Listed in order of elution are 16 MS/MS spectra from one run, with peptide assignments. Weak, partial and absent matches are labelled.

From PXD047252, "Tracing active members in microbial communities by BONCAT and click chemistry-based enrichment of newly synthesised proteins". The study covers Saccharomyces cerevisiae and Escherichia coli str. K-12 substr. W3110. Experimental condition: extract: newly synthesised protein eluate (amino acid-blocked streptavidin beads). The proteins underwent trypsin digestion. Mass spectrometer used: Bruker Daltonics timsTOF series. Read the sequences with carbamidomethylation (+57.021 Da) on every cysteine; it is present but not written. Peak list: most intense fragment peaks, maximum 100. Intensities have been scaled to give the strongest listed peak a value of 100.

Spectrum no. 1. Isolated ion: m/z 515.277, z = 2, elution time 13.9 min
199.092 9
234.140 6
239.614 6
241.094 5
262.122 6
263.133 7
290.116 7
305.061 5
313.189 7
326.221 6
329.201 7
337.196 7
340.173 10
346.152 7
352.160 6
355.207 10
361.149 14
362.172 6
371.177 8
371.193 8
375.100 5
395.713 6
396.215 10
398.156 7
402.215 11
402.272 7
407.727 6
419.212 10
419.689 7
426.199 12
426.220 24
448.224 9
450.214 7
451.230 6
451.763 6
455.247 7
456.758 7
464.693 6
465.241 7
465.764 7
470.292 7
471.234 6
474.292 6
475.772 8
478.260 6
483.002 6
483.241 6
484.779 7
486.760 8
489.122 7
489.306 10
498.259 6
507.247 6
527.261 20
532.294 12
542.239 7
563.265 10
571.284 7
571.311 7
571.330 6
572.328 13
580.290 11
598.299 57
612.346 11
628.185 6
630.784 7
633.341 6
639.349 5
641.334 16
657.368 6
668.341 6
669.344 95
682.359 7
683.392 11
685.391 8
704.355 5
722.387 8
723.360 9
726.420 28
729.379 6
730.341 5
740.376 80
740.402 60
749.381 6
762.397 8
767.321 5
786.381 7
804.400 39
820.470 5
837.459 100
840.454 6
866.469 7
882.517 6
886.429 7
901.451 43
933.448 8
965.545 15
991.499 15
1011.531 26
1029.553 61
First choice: KPGNTLPM[Oxidation]R, probability 65%
Neutral mass: 1028.539 Da
Fragment ions:
| m/z | ion |
|---|---|
| 355.207 | y3-CH4SO |
| 419.212 | y3 |
| 451.230 | y8++ |
| 498.259 | b5 |
| 532.294 | y4 |
| 633.341 | y5 |
| 729.379 | y6-H2O |
| 730.341 | y6-NH3 |
| 740.402 | y7-CH4SO |
| 786.381 | y7-H2O |
| 804.400 | y7 |
| 837.459 | y8-CH4SO |
| 901.451 | y8 |
| 1029.553 | prec |

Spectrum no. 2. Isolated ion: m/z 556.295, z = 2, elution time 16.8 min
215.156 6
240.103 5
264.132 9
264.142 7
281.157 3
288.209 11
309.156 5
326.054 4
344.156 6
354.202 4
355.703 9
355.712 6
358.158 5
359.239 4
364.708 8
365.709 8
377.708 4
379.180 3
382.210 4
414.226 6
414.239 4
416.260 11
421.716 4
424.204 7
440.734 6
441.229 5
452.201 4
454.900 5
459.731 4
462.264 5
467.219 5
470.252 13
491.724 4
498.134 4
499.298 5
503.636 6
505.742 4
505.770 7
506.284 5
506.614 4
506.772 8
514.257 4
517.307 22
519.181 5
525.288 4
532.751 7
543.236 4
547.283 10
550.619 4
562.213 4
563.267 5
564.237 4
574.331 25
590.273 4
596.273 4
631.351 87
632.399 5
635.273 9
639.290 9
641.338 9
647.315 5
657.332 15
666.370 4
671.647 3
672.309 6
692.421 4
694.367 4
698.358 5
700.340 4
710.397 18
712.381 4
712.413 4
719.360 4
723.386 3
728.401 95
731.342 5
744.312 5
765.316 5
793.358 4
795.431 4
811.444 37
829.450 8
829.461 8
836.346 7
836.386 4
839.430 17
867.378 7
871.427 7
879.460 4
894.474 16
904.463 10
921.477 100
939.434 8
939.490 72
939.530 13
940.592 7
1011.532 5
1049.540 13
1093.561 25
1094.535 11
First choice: TAQT[Dehydrated]PGGTGALR, probability 90%
Cleavages seen: 9 of 11
Neutral mass: 1110.575 Da
Fragment ions:
| m/z | ion |
|---|---|
| 309.156 | int. QT[Dehydrated]P |
| 355.703 | y8-H2O++ |
| 359.239 | y3 |
| 364.708 | y8++ |
| 416.260 | y4 |
| 470.252 | y10++ |
| 499.298 | y5-H2O |
| 505.770 | y11++ |
| 517.307 | y5 |
| 547.283 | prec-H2O++ |
| 574.331 | y6 |
| 631.351 | y7 |
| 710.397 | y8-H2O |
| 728.401 | y8 |
| 811.444 | y9 |
| 921.477 | y10-H2O |
| 939.490 | y10 |

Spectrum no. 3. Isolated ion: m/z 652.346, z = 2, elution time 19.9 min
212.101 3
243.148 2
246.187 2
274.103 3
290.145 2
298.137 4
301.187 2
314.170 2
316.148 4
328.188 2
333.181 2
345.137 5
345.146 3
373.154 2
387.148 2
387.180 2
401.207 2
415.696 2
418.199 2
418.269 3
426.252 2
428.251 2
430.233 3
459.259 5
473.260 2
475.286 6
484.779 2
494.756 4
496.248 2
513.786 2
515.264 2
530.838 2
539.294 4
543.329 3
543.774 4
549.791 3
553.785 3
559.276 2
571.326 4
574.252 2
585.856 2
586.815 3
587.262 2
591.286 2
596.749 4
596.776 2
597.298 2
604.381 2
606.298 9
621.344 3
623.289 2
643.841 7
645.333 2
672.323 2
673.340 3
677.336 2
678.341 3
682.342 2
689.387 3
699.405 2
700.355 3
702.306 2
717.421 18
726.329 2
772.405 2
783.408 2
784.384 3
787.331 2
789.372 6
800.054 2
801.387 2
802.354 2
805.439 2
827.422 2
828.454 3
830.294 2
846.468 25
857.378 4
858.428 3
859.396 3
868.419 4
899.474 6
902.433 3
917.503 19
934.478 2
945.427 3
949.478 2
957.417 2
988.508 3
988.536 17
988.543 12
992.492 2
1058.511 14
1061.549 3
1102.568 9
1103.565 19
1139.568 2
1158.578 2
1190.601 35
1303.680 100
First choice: LSDAAENKGTAVK, probability 99%
Cleavages seen: 9 of 12
Neutral mass: 1302.677 Da
Fragment ions:
| m/z | ion |
|---|---|
| 274.103 | int. SDA |
| 298.137 | b3-H2O |
| 316.148 | b3 |
| 345.137 | int. SDAA |
| 387.148 | int. DAAE |
| 387.180 | b4 |
| 418.269 | y4 |
| 459.259 | y9++ |
| 475.286 | y5 |
| 543.774 | y11-NH3++ |
| 587.262 | b6 |
| 643.841 | prec-NH3++ |
| 699.405 | y7-H2O |
| 717.421 | y7 |
| 828.454 | y8-H2O |
| 846.468 | y8 |
| 868.419 | b9-H2O |
| 917.503 | y9 |
| 988.543 | y10 |
| 1058.511 | b11 |
| 1103.565 | y11 |
| 1139.568 | b12-H2O |
| 1190.601 | y12 |
| 1303.680 | prec |

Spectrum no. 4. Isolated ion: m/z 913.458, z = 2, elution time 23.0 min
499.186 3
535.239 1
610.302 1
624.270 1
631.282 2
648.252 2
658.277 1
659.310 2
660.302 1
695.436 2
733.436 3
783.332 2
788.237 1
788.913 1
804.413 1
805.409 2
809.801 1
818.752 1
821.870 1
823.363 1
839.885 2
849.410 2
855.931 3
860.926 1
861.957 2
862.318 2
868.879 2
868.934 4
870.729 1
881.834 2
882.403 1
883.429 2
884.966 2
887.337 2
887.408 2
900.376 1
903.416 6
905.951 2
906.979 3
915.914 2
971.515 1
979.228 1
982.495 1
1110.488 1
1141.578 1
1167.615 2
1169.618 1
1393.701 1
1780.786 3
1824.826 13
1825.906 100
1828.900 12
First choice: KPDNWEIVGKPQSQEA, probability 90%
Cleavages seen: 6 of 15
Neutral mass: 1824.901 Da
Fragment ions:
| m/z | ion |
|---|---|
| 804.413 | b14++ |
| 849.410 | y15++ |
| 868.934 | b15++ |
| 883.429 | b7 |
| 982.495 | b8 |
| 1167.615 | b10 |
| 1825.906 | prec |

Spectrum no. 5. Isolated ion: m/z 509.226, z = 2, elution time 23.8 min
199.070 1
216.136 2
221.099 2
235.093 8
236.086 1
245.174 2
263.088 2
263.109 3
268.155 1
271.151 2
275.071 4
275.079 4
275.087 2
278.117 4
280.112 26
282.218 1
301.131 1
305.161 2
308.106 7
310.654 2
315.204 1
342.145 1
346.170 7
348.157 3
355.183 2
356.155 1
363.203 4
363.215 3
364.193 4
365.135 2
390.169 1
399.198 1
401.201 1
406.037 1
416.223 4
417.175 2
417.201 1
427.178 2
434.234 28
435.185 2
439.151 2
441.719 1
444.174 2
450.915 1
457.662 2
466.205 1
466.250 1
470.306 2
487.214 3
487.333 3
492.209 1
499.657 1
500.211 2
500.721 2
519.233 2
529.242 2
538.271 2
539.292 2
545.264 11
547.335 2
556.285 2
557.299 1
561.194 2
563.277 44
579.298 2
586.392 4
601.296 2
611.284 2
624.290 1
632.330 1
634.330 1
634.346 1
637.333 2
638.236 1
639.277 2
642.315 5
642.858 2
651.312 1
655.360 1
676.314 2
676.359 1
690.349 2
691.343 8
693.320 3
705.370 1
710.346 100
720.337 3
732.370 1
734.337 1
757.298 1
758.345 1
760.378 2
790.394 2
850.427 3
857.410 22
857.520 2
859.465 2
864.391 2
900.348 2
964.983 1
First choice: CFFEASTR, probability 99%
Cleavages seen: 4 of 7
Neutral mass: 1016.437 Da
Fragment ions:
| m/z | ion |
|---|---|
| 280.112 | a2 |
| 308.106 | b2 |
| 346.170 | y3-NH3 |
| 348.157 | int. FEA |
| 416.223 | y4-H2O |
| 427.178 | a3 |
| 434.234 | y4 |
| 435.185 | int. FEAS |
| 545.264 | y5-H2O |
| 563.277 | y5 |
| 693.320 | y6-NH3 |
| 710.346 | y6 |
| 857.410 | y7 |

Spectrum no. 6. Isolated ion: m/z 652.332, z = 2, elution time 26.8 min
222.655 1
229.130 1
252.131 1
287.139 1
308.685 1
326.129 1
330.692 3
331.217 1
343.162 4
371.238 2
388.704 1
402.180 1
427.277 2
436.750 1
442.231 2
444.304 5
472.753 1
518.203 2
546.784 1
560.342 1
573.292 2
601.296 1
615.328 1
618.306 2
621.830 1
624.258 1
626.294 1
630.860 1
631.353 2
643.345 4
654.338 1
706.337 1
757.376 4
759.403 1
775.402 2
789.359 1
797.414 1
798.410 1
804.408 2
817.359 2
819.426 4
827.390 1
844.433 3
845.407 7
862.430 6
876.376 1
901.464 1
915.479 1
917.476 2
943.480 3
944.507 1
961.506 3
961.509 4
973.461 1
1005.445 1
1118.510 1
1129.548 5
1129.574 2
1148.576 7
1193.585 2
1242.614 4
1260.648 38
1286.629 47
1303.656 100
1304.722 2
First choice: [Carbamyl]-LGEVSDTDIRR, probability 85%
Cleavages seen: 7 of 10
Neutral mass: 1302.649 Da
Fragment ions:
| m/z | ion |
|---|---|
| 330.692 | y5++ |
| 331.217 | y2 |
| 343.162 | b3 |
| 427.277 | y3-NH3 |
| 442.231 | b4 |
| 444.304 | y3 |
| 643.345 | y5-NH3 |
| 775.402 | y6 |
| 844.433 | y7-H2O |
| 845.407 | y7-NH3 |
| 862.430 | y7 |
| 943.480 | y8-H2O |
| 961.506 | y8 |
| 973.461 | b9 |
| 1129.548 | b10 |
| 1303.656 | prec |

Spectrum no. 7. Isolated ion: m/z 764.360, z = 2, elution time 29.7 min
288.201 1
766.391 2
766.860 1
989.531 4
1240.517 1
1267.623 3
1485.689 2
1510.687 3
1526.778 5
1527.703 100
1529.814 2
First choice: MEYDESLRSELR, probability 80%
Neutral mass: 1526.705 Da
Fragment ions:
| m/z | ion |
|---|---|
| 288.201 | y2 |
| 989.531 | y8 |
| 1240.517 | b10 |
| 1267.623 | y10 |
| 1527.703 | prec |

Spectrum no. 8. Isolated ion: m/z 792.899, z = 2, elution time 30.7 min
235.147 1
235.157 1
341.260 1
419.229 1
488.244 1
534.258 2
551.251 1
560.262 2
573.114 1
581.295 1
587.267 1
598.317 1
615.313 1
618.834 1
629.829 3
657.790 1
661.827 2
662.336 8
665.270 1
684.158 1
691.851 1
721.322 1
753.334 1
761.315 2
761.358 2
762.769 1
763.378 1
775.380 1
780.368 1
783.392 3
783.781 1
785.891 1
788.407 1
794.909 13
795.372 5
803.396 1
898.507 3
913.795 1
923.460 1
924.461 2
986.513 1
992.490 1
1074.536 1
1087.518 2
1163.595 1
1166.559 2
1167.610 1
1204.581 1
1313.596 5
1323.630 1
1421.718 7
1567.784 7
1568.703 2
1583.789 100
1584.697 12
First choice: YVGVDKDNLAEFSK, probability 85%
Cleavages seen: 7 of 13
Neutral mass: 1583.783 Da
Fragment ions:
| m/z | ion |
|---|---|
| 235.147 | a2 |
| 419.229 | b4 |
| 534.258 | b5 |
| 581.295 | y5 |
| 661.827 | y12++ |
| 923.460 | y8 |
| 986.513 | b9-H2O |
| 1166.559 | y10 |
| 1204.581 | b11 |
| 1421.718 | y13 |

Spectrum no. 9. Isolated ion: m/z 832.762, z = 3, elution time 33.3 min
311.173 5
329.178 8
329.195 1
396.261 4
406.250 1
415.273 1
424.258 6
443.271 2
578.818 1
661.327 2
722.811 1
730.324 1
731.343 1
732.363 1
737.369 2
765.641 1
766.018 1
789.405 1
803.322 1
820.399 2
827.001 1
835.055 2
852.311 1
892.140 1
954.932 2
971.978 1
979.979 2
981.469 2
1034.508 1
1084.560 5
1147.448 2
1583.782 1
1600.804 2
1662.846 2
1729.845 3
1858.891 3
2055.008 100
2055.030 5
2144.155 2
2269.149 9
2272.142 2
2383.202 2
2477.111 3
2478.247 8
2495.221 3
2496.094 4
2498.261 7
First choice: INTIPVEEQPEYPGNLELERR, probability 90%
Cleavages seen: 7 of 20
Neutral mass: 2495.264 Da
Fragment ions:
| m/z | ion |
|---|---|
| 311.173 | b3-H2O |
| 329.178 | b3 |
| 424.258 | b4-H2O |
| 1084.560 | y18++ |
| 1583.782 | y13-NH3 |
| 1600.804 | y13 |
| 1729.845 | y14 |
| 1858.891 | y15 |
| 2055.008 | y17 |
| 2269.149 | y19 |
| 2383.202 | y20 |

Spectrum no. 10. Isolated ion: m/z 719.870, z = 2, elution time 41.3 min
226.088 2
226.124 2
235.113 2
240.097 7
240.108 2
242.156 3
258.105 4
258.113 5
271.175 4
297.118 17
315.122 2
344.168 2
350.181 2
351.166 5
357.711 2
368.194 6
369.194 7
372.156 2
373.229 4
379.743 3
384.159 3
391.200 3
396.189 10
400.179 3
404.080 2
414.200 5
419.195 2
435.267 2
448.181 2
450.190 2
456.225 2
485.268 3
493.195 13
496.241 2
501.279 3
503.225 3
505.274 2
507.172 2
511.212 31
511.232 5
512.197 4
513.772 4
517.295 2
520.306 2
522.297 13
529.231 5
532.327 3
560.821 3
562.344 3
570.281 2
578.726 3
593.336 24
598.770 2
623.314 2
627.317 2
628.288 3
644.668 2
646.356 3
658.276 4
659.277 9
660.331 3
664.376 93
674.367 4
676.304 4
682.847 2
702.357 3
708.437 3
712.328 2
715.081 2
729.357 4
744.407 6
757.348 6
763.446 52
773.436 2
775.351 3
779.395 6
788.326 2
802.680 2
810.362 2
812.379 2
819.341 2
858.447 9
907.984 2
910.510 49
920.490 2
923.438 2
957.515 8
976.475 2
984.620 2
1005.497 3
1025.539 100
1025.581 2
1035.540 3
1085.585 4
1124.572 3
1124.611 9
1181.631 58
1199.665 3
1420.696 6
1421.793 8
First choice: EQGVDFVAASFIR, probability 99%
Cleavages seen: 9 of 12
Neutral mass: 1437.725 Da
Fragment ions:
| m/z | ion |
|---|---|
| 240.097 | b2-H2O |
| 258.105 | b2 |
| 271.175 | y2-NH3 |
| 297.118 | b3-H2O |
| 373.229 | y7-H2O++ |
| 396.189 | b4-H2O |
| 400.179 | int. QGVD |
| 414.200 | b4 |
| 435.267 | y3 |
| 505.274 | y4-NH3 |
| 511.212 | b5-H2O |
| 512.197 | b5-NH3 |
| 522.297 | y4 |
| 529.231 | b5 |
| 593.336 | y5 |
| 646.356 | y6-H2O |
| 658.276 | b6-H2O |
| 659.277 | b6-NH3 |
| 664.376 | y6 |
| 676.304 | b6 |
| 757.348 | b7-H2O |
| 763.446 | y7 |
| 775.351 | b7 |
| 910.510 | y8 |
| 1025.539 | y9 |
| 1124.611 | y10 |
| 1181.631 | y11 |

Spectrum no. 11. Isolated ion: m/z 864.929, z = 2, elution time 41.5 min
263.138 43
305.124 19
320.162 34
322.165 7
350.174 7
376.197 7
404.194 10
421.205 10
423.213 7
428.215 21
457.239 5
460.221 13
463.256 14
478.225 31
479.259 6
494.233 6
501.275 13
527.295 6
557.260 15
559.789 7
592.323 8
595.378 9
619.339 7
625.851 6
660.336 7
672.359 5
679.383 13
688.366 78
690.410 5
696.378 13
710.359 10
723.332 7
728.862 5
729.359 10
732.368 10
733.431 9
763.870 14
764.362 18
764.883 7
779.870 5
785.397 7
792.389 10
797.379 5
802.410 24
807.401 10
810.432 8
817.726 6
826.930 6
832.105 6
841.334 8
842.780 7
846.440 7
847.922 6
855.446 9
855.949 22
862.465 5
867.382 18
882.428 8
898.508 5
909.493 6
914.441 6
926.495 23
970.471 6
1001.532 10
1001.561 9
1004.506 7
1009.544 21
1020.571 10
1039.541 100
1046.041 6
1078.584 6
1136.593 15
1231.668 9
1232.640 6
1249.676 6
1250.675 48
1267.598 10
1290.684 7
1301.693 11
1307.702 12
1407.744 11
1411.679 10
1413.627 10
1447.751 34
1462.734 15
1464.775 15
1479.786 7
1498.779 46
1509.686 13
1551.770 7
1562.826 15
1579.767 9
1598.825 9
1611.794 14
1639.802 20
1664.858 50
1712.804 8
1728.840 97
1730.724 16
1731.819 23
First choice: IGEQEYFDKGVLM[Oxidation]IA, probability 90%
Cleavages seen: 10 of 14
Neutral mass: 1727.843 Da
Fragment ions:
| m/z | ion |
|---|---|
| 350.174 | y3 |
| 428.215 | b4 |
| 463.256 | y4 |
| 557.260 | b5 |
| 619.339 | y6 |
| 763.870 | b13++ |
| 779.870 | y13++ |
| 862.465 | y8 |
| 867.382 | b7 |
| 1009.544 | y9 |
| 1411.679 | y12-H2O |
| 1509.686 | b13-NH3 |
| 1551.770 | y14-CH4SO |
| 1639.802 | b14 |
| 1728.840 | prec |

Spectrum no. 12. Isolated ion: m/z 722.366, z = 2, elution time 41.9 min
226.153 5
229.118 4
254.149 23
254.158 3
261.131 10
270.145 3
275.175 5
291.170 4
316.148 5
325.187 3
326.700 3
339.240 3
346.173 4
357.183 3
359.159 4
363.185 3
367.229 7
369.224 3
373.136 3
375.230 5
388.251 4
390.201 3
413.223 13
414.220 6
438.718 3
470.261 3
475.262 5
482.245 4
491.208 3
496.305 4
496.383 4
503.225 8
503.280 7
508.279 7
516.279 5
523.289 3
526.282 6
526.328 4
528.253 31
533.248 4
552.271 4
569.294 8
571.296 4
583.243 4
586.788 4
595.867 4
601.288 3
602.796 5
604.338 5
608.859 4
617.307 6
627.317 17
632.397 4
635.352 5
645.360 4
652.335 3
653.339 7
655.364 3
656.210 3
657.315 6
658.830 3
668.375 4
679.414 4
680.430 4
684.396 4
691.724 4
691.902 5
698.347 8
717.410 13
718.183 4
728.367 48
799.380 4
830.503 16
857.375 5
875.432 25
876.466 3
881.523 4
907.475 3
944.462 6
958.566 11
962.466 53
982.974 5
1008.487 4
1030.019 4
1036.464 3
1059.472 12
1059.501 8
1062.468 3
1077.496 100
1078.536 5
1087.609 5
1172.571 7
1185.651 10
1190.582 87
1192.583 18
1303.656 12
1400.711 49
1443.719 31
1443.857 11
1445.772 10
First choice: [Carbamyl]-PLLDSFTVDHTR, probability 75%
Neutral mass: 1442.717 Da
Fragment ions:
| m/z | ion |
|---|---|
| 226.153 | a2 |
| 229.118 | int. LD |
| 254.149 | b2 |
| 316.148 | int. LDS |
| 339.240 | a3 |
| 367.229 | b3 |
| 413.223 | y3 |
| 528.253 | y4 |
| 569.294 | b5 |
| 586.788 | y10-H2O++ |
| 627.317 | y5 |
| 652.335 | y11++ |
| 698.347 | b6-H2O |
| 728.367 | y6 |
| 875.432 | y7 |
| 944.462 | y8-H2O |
| 962.466 | y8 |
| 1059.472 | y9-H2O |
| 1077.496 | y9 |
| 1172.571 | y10-H2O |
| 1190.582 | y10 |
| 1303.656 | y11 |
| 1443.719 | prec |

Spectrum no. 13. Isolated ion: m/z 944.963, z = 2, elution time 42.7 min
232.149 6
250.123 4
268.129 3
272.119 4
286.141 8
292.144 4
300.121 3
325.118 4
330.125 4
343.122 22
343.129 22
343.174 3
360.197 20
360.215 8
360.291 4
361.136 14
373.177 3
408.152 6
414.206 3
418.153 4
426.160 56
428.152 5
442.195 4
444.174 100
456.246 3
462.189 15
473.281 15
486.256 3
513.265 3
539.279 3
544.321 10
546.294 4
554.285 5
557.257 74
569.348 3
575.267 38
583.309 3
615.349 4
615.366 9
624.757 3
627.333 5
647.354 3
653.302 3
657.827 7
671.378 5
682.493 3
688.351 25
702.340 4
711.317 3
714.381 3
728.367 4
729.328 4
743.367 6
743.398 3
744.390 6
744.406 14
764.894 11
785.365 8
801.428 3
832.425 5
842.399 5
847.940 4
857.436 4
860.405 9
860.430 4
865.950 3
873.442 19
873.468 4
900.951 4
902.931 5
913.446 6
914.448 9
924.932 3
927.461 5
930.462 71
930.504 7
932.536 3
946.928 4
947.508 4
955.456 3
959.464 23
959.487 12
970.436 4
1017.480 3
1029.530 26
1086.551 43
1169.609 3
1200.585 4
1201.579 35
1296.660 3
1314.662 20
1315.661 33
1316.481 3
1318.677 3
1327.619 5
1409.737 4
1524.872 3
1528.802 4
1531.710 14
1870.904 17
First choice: [Carbamyl]-DTTTIIDGVGEEAAIQGR, probability 85%
Cleavages seen: 14 of 17
Neutral mass: 1887.911 Da
Fragment ions:
| m/z | ion |
|---|---|
| 286.141 | int. IDG |
| 343.122 | b3-H2O |
| 343.174 | y3-NH3 |
| 360.197 | y3 |
| 361.136 | b3 |
| 444.174 | b4-H2O |
| 462.189 | b4 |
| 473.281 | y4 |
| 544.321 | y5 |
| 557.257 | b5-H2O |
| 575.267 | b5 |
| 615.349 | y6 |
| 657.827 | y13++ |
| 688.351 | b6 |
| 714.381 | y14++ |
| 744.406 | y7 |
| 764.894 | y15++ |
| 785.365 | b7-H2O |
| 842.399 | b8-H2O |
| 857.436 | y17-NH3++ |
| 860.405 | b8 |
| 865.950 | y17++ |
| 873.442 | y8 |
| 913.446 | y9-NH3 |
| 930.462 | y9 |
| 959.464 | b9 |
| 1029.530 | y10 |
| 1086.551 | y11 |
| 1201.579 | y12 |
| 1296.660 | y13-H2O |
| 1314.662 | y13 |
| 1315.661 | y13 isotope |
| 1327.619 | b13-H2O |
| 1409.737 | y14-H2O |
| 1528.802 | y15 |

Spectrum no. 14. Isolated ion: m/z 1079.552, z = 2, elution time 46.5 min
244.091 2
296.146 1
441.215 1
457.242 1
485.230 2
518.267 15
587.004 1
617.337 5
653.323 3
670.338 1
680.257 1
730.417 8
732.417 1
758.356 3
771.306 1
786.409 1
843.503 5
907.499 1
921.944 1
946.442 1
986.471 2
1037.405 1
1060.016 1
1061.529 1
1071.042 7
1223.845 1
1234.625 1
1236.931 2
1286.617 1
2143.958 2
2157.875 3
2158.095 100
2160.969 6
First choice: QDAGLSVSDIDDVILVGGQTR, probability 90%
Cleavages seen: 8 of 20
Neutral mass: 2157.089 Da
Fragment ions:
| m/z | ion |
|---|---|
| 244.091 | b2 |
| 485.230 | b5 |
| 518.267 | y5 |
| 617.337 | y6 |
| 653.323 | b7-H2O |
| 730.417 | y7 |
| 758.356 | b8 |
| 843.503 | y8 |
| 986.471 | b10 |
| 1071.042 | prec-NH3++ |
| 2158.095 | prec |

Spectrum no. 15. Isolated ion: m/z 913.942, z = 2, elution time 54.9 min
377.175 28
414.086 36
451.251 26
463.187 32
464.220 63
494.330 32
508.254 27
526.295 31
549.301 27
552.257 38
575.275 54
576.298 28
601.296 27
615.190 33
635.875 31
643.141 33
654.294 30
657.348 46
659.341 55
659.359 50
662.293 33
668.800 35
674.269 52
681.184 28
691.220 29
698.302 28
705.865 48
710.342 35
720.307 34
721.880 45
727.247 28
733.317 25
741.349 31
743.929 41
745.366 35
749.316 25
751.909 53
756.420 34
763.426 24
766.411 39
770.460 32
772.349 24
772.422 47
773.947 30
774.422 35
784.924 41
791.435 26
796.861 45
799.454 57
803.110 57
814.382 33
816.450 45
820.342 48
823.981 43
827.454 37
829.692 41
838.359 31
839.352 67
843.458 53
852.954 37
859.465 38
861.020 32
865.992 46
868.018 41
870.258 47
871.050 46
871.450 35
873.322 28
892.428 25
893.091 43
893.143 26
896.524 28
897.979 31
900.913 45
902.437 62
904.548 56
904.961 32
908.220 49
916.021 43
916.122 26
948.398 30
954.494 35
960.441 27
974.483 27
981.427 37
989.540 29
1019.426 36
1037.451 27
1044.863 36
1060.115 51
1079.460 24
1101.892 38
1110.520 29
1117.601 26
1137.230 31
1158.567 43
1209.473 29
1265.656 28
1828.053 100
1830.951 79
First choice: AYDLLTLAQGEFQADTA, probability 60%
Neutral mass: 1825.869 Da
Fragment ions:
| m/z | ion |
|---|---|
| 576.298 | b5 |
| 659.341 | b6-H2O |
| 772.422 | b7-H2O |
| 820.342 | y8-H2O |
| 838.359 | y8 |
| 843.458 | b8-H2O |
| 948.398 | y9-H2O |
| 989.540 | b9 |
| 1019.426 | y10-H2O |
| 1037.451 | y10 |
| 1158.567 | b11-NH3 |

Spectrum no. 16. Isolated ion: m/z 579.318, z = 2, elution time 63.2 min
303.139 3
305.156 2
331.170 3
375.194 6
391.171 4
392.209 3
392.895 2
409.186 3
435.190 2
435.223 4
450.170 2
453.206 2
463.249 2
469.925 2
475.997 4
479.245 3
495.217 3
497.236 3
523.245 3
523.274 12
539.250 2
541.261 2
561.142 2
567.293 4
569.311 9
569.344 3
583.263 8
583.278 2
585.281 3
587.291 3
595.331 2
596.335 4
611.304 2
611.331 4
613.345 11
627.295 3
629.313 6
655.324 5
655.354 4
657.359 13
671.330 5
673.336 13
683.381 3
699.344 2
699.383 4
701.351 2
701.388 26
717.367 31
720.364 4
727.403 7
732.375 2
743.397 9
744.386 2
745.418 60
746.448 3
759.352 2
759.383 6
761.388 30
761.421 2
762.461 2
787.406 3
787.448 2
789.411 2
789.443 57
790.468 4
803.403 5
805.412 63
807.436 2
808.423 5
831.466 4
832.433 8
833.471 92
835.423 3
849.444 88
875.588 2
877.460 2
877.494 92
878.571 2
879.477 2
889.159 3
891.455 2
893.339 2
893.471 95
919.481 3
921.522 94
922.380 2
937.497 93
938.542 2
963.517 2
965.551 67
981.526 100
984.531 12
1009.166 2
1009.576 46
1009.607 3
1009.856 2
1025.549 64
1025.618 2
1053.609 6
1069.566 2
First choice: none found
Neutral mass: 1156.621 Da